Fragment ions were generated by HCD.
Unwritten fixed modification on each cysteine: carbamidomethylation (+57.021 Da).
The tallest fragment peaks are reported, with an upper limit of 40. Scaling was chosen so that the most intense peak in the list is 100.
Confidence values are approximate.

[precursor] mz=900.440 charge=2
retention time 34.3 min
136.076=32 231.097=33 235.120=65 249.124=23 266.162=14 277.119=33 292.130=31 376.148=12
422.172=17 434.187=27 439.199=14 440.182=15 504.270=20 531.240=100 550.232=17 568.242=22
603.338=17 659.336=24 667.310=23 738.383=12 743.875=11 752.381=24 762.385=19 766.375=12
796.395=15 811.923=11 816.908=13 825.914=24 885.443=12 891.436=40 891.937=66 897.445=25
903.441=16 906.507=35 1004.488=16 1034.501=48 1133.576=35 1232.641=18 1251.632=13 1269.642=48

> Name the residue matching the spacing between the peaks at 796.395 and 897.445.
Spacing 101.050 -> threonine (T), residue mass 101.048.

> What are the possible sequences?
EFYQVVHTHKPHFM
Chance of being right: 99%

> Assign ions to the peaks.
136.08	imm Y
235.12	int(PH)
249.12	a2
266.16	int(HK)
277.12	b2
292.13	int(YQ)
422.17	b3-H2O
434.19	y3
439.20	int(FYQ)
440.18	b3
504.27	int(HTHK)
531.24	y4
550.23	b4-H2O
568.24	b4
659.34	y5
667.31	b5
738.38	a6
743.88	b12-NH3(2+)
752.38	b12(2+)
762.39	y12(2+)
766.38	b6
796.40	y6
816.91	b13-H2O(2+)
825.91	b13(2+)
891.44	prec-H2O(2+)
891.94	prec-H2O(2+) isotope
897.45	y7
903.44	b7
1004.49	b8
1034.50	y8
1133.58	y9
1232.64	y10
1251.63	b10-H2O
1269.64	b10

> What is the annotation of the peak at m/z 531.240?
m/z: 531.240 | Ion: y4 | Description: the last 4 residues (PHFM), charge 1+

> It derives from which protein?
Inositol polyphosphate-5-phosphatase A (INPP5A, Q14642), residues 36 to 49.